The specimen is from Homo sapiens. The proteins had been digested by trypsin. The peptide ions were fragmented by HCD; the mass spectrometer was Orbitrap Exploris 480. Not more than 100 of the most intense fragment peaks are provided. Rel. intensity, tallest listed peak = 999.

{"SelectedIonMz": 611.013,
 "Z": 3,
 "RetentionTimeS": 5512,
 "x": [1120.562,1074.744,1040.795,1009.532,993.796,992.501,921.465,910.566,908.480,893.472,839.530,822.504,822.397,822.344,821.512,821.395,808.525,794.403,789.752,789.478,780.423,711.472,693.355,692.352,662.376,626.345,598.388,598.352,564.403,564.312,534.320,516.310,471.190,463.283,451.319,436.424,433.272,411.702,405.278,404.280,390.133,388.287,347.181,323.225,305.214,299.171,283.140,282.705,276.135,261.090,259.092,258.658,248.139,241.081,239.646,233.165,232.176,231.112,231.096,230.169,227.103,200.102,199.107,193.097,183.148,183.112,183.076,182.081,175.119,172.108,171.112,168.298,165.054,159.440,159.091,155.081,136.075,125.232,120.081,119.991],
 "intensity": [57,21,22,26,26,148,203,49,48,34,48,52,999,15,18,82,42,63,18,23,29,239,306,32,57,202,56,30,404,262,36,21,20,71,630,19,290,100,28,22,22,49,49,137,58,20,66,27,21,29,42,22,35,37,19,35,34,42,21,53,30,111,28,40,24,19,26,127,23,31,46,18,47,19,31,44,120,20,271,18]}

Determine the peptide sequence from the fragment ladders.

The precursor sits at m/z 611.013 with charge 3+, so the neutral mass is 1830.017 Da.

From the C-terminus, the y series, with water plus one proton (19.018) as its origin:
y1 451.319: +432.301 = K(+304.21)
y2 564.403: +113.084 = L/I
y3 711.472: +147.069 = F
y4 839.530: +128.058 = Q
y5 910.566: +71.036 = A
MH+ - last y ion: 920.46 = a gap, left open

b series, read from the N-terminus, starting from a proton (1.007):
b1 433.272: +432.265 = Q with the terminal +304.21
b2 564.312: +131.040 = M
b3 693.355: +129.043 = E
b4 822.397: +129.042 = perhaps E
b5 921.465: +99.068 = V
b6 992.501: +71.036 = A
b7 1120.562: +128.061 = Q
Difference between MH+ less water and the last b ion: 692.45 = a gap, left open

That gives [TMTpro]-QME[gap 129.042]VAQFLK[TMTpro]; these steps do not settle the rest. L = Leu or Ile.

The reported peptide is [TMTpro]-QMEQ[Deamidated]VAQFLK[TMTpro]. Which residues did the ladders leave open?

129.042 = Q[Deamidated] (calculated 129.043)
Its calculated mass is 1830.021 Da, and the precursor gives 1830.017.

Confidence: 99%
Fragment annotation:
imm. F	120.081
VA internal	171.112
AQ-CO internal	172.108
AQ internal	200.102
EQ[Deamidated]-CO internal	231.096
EQ[Deamidated]-H2O internal	241.081
QF-CO internal	248.139
EQ[Deamidated] internal	259.092
ME internal	261.090
QF internal	276.135
y2²⁺	282.705
VAQ internal	299.171
cleaved tag	305.214
MEQ[Deamidated] internal	390.133
a1	405.278
b1	433.272
y1	451.319
b2	564.312
y2	564.403
b3	693.355
y3	711.472
a4	794.403
b4	822.397
y4-NH3	822.504
y4	839.530
a5	893.472
y5	910.566
b5	921.465
b6	992.501
b7	1120.562